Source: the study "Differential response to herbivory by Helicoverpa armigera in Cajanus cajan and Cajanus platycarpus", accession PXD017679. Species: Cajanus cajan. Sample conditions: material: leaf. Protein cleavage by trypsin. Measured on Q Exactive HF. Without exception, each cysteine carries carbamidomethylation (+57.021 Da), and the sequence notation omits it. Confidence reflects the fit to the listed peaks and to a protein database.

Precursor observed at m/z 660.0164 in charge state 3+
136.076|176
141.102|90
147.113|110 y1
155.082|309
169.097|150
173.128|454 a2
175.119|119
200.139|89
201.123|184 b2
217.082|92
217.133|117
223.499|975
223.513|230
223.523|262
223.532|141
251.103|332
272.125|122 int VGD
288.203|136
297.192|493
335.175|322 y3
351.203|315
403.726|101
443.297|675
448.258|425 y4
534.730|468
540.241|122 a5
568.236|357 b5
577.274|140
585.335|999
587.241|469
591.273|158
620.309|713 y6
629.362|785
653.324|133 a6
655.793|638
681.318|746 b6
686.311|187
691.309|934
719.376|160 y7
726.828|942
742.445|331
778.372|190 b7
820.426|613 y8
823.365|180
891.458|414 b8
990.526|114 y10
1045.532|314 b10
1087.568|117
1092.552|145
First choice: SLDDHLPLPGITVGDIGMK (confidence 99%)
Formula: C87H144N22O28S; Calculated monoisotopic mass: 1977.0241 Da; Residues the ladder does not order: S1-L2, D3-H5, G14-D15, G17-M18